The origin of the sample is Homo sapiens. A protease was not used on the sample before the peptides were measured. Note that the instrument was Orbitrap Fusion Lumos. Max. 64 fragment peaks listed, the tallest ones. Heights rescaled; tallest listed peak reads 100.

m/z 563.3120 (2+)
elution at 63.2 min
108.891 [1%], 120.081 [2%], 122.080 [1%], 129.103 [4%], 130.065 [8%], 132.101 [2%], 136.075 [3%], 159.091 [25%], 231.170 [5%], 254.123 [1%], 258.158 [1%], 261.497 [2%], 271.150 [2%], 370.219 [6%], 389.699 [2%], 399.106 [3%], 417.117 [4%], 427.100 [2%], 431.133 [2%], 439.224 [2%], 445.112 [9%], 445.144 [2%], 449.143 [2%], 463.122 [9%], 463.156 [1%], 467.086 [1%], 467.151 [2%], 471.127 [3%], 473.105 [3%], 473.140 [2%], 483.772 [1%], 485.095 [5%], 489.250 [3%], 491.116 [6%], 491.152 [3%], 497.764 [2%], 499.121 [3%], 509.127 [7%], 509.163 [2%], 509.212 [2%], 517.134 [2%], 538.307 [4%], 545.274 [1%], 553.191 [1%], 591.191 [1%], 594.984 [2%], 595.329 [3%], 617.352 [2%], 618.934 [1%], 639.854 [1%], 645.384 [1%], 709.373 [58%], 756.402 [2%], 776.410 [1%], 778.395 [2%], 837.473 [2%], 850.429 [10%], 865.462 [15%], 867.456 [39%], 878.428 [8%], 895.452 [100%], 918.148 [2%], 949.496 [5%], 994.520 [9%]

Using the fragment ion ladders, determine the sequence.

Since the precursor at m/z 563.3120 has charge 2+, its neutral mass is 1124.609 Da.

y fragments, read from the C-terminus, starting with one water and one proton (19.018):
y1 132.101: +113.083 = L/I
y2 231.170: +99.069 = V
y? 756.402: +525.232 = a gap that this step does not resolve
Step from the final y ion to the whole peptide (MH+): 369.21 = a gap that this step does not resolve

From the N-terminus, the b series, with one proton (1.007) as its origin:
b2 271.150: +270.143 = a gap consistent with N + R
b3 370.219: +99.069 = V
b5 538.307: +168.088 = a gap consistent with A + P
b6 595.329: +57.022 = G
b7 709.373: +114.044 = N
b8 895.452: +186.079 = W
b9 994.520: +99.068 = V
Remaining mass between the last b ion and MH+ - H2O: 113.09 = L/I

Partial sequence: [270.143]V[168.088]GNWVL. L stands for leucine or isoleucine, which have the same mass.

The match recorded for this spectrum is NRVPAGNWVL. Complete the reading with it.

Gap 270.143 -> NR (270.144)
Gap 168.088 -> PA (168.090)
The peptide's calculated mass is 1124.609 Da.

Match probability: 99%
Ions assigned:
- y1, 132.10
- immonium W, 159.09
- y2, 231.17
- b2-NH3, 254.12
- b2, 271.15
- b3, 370.22
- b8-H2O(2+), 439.22
- b9-NH3(2+), 489.25
- b9(2+), 497.76
- b5, 538.31
- b6, 595.33
- b7, 709.37
- y7, 756.40
- a8, 867.46
- b8-NH3, 878.43
- b8, 895.45
- b9, 994.52